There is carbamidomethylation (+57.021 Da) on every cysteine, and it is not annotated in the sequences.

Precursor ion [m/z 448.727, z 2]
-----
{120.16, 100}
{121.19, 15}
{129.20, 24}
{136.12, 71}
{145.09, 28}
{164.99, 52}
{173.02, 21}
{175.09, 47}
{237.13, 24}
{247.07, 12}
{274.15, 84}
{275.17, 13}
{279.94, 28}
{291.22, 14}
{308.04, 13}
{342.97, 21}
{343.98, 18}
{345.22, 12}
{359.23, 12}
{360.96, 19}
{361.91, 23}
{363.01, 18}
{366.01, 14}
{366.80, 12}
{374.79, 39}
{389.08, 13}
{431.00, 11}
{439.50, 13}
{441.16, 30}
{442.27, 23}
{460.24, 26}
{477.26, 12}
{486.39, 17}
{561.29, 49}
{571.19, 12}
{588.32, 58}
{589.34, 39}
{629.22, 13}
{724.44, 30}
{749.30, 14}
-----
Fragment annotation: 175.09: y1 +R, 274.15: y2 +V, 389.08: y3 +D, 460.24: y4 +A, 561.29: y5 +T, 724.44: y6 +Y, 173.02: b2 +AT, 145.09: a2, 136.12: imm Y
Match: ATYTADVR
Estimated probability: 99%
Matched intensity: 34%; Bond coverage: 6 of 7; Measured neutral mass: 895.439 Da

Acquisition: Organism of origin: Methylorubrum extorquens PA1. The sample: strain: PA1; material: bacterial cells. The proteins underwent trypsin digestion. Spectra were acquired by HCD fragmentation; the instrument was Orbitrap Fusion. Expect fragment mass errors of up to 0.5 m/z.